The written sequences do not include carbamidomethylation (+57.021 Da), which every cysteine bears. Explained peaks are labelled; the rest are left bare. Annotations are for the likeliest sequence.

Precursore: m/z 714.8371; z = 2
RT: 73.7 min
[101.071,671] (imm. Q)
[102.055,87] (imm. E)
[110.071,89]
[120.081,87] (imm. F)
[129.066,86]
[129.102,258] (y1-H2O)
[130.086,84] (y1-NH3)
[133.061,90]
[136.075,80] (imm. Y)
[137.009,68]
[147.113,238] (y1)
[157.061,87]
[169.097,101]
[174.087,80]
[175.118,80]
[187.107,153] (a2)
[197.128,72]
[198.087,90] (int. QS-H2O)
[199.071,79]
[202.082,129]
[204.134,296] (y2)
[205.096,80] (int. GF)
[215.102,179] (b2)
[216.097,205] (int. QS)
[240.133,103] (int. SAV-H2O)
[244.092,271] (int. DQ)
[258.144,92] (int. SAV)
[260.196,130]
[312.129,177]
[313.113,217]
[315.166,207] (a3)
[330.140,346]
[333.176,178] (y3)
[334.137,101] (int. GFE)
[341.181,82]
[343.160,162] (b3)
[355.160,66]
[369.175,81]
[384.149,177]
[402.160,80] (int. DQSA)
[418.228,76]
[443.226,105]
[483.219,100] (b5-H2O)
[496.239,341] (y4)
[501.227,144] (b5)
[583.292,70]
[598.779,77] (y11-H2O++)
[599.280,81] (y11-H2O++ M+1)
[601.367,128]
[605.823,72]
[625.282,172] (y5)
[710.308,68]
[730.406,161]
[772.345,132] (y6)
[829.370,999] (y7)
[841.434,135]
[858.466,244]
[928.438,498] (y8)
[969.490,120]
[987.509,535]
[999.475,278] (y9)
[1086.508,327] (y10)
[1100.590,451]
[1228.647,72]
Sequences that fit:
1. VDQSAVGFEYQ[+0.9840]GK [near certain]
Modifications: deamidation on Q11 | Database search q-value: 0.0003

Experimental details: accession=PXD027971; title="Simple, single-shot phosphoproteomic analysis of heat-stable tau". The study covers Macaca mulatta and Rattus norvegicus. Sample conditions: material: dorsolateral prefrontal cortex; time: 15.5 years of age; age group: young; extract: heat-stable fraction, total lysate (unenriched). Cleaved with trypsin. The experiment used Q Exactive as its mass spectrometer.